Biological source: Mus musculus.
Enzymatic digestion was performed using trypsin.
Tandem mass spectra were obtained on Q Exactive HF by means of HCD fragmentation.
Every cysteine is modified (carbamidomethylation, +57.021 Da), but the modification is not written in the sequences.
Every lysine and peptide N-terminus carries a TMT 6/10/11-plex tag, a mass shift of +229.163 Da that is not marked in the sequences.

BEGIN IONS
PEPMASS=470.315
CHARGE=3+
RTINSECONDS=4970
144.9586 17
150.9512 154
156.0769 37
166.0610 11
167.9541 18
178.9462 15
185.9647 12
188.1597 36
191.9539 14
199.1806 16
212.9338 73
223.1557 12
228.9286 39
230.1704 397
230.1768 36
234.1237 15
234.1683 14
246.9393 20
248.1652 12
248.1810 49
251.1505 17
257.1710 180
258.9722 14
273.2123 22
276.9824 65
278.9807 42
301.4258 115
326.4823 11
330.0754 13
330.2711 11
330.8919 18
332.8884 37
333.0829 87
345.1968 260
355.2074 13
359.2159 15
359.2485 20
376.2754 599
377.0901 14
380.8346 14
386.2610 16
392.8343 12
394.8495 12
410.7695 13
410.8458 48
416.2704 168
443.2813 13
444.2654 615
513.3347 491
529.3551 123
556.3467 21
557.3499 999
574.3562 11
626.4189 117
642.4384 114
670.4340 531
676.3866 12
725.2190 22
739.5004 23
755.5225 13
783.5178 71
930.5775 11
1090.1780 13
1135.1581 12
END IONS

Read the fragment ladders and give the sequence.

The precursor ion (m/z 470.315, charge 3+) has a neutral mass of 1407.923 Da.

The y ions, taken from the C-terminus, build up from water plus a proton (19.018):
y1 376.2754: +357.2576 = K(+229.16)
y2 513.3347: +137.0593 = H
y3 626.4189: +113.0842 = L/I
y4 739.5004: +113.0815 = L/I
Subtracting the last y ion from MH+: 669.43 = a gap that this step does not resolve

Starting from a proton (1.007), the b series reads from the N-terminus:
b1 345.1968: +344.1895 = D with the terminal +229.16
b2 444.2654: +99.0686 = V
b3 557.3499: +113.0845 = L/I
b4 670.4340: +113.0841 = L/I
b5 783.5178: +113.0838 = L/I
Spacing between the final b ion and MH+ minus water: 607.40 = a gap that this step does not resolve

Answer: the peptide is DVLILLHK, with calculated mass 1407.922 Da. Caveat: nothing in these steps tells L from I.

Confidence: 0.99
Identified fragments: 376.28 y(1), 513.33 y(2), 257.17 y(2)++, 626.42 y(3), 739.50 y(4), 345.20 b(1), 444.27 b(2), 557.35 b(3), 670.43 b(4), 783.52 b(5), 359.25 y(1)-NH3, 416.27 a(2), 529.36 a(3), 642.44 a(4), 755.52 a(5), 223.16 int. LH-CO, 251.15 int. LH, 230.17 whole tag